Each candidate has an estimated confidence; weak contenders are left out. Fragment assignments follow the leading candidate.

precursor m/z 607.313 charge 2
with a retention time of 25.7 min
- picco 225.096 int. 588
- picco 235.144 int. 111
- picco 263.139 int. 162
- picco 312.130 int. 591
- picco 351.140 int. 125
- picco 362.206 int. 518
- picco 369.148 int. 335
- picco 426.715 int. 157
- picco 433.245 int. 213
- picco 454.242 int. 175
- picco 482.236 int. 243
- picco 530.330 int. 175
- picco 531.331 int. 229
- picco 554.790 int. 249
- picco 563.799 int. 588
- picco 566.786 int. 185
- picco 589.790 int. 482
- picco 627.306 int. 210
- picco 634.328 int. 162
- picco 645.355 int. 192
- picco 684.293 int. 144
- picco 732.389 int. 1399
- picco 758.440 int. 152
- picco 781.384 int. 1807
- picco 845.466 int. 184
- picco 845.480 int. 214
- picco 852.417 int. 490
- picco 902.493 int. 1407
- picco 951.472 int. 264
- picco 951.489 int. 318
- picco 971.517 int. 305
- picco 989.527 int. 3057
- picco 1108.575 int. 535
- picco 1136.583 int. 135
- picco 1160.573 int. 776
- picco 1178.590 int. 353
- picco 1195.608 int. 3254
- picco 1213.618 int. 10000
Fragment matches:
225.096,b2
312.130,b3
351.140,b4-18
369.148,b4
454.242,a5
482.236,b5
530.330,y4
554.790,y10-18^2+
563.799,y10^2+
645.355,y5
684.293,b7
732.389,y6
845.466,y7
902.493,y8
971.517,y9-18
989.527,y9
1108.575,y10-18
1213.618,parent
Best candidate: SHSGISDELLR 0.99
Mods: none | Elemental formula: C50H84N16O19 | Calculated mass: 1212.6099 Da | Matched intensity: 67% | From protein: 6,7-dimethyl-8-ribityllumazine synthase 2 (ribH2, Q9A8J4) | Precursor neutral mass: 1212.611 Da

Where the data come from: The sample analysed here came from Caulobacter vibrioides NA1000. The sample: strain: NA1000; medium: PYE. Cleavage enzyme: trypsin. The experiment used timsTOF Pro as its mass spectrometer.